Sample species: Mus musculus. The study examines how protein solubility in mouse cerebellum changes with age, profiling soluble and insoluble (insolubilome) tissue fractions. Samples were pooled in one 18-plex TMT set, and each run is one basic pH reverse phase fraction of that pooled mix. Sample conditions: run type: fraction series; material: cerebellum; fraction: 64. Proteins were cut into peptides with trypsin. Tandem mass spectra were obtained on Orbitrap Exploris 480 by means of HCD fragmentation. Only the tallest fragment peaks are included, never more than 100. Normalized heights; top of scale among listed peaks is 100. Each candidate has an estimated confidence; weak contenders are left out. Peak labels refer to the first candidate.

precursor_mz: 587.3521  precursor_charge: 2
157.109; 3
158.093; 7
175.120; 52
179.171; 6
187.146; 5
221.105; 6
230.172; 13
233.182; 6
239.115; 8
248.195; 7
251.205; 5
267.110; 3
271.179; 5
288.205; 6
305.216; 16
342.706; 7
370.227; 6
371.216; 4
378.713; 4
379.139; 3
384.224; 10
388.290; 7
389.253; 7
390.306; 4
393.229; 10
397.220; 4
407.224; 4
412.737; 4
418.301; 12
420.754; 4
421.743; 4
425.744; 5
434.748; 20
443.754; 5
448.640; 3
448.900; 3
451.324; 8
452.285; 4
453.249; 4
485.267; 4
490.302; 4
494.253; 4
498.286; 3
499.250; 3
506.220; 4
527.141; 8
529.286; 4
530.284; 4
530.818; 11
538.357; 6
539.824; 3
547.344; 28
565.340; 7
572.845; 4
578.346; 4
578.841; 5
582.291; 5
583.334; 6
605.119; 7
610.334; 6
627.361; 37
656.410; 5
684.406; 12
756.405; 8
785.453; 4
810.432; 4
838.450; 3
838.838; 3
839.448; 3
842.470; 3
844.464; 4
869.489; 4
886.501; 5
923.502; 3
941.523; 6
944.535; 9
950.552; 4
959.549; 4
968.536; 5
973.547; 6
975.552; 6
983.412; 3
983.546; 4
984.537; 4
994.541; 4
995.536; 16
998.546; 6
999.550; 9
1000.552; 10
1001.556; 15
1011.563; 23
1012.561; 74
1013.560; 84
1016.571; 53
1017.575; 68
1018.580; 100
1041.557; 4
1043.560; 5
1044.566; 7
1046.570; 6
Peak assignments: {"157.11": "y1-H2O", "158.09": "y1-NH3", "175.12": "y1", "271.18": "y2-NH3", "288.21": "y2", "305.22": "tag ion", "384.22": "b4-H2O 2+", "389.25": "y3", "390.31": "a1", "393.23": "b4 2+", "418.30": "b1", "434.75": "b5-H2O 2+", "443.75": "b5 2+", "453.25": "internal HTTL", "490.30": "y4", "547.34": "b2", "578.35": "prec-H2O 2+", "578.84": "prec-NH3 2+", "610.33": "y5-NH3", "627.36": "y5", "656.41": "a3", "684.41": "b3", "756.41": "y6", "785.45": "b4", "886.50": "b5"}
Leading candidate: (tmtpro)-LEHTTLR
ID confidence: almost certain, 99%
Could also be: -
Precursor mass error: +5.0 ppm | Share of listed intensity explained: 27% | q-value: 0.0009 | Observed mass: 1172.690 Da